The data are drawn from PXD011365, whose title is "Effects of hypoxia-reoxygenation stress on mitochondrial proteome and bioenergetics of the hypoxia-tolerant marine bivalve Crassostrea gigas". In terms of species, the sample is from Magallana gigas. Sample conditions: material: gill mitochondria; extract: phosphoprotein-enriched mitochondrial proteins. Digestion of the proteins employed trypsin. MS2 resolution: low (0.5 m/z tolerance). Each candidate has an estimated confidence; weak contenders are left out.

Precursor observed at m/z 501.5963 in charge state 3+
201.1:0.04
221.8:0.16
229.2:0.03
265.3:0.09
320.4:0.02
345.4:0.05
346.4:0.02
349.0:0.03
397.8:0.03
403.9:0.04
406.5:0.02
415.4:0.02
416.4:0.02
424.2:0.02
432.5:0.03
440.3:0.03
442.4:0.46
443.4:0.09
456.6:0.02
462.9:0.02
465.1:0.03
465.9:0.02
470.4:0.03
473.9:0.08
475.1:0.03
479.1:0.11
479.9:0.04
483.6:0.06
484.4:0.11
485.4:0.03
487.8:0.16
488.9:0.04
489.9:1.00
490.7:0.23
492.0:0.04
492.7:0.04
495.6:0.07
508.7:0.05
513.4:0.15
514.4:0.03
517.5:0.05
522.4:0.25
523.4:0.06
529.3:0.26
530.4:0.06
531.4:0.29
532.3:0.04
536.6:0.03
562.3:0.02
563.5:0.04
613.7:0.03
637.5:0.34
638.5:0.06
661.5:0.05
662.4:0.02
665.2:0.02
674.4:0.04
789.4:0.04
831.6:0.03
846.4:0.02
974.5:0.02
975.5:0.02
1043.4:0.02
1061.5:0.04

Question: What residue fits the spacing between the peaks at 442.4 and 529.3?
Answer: The two peaks differ by 86.9; this matches serine (S), residue mass 87.0.

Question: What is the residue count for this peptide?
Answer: Length: 13 residues.

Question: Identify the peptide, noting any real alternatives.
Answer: LYHFLDGQSPGIR
Chance of being right: 0.99

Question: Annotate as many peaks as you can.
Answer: {"442.4": "y(4)", "221.8": "y(4)++", "529.3": "y(5) +S", "265.3": "y(5)++", "674.4": "b(5)", "789.4": "b(6) +D", "846.4": "b(7) +G", "974.5": "b(8) +Q", "487.8": "b(8)++", "1061.5": "b(9) +S", "531.4": "b(9)++", "522.4": "b(9)-H2O++", "479.1": "b(8)-H2O++ or b(8)-NH3++", "443.4": "y(4) iso1", "530.4": "y(5) iso1"}

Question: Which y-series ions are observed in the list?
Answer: y4 and y5.

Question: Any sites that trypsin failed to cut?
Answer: Zero missed sites.

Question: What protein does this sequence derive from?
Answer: Armadillo repeat-containing domain-containing protein (A0A8W8LKC9), residues 457 to 469 (shared; other genes: 4).

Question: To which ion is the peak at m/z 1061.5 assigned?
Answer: The peak at m/z 1061.5 belongs to b(9), i.e. the first 9 residues (LYHFLDGQS), charge 1+.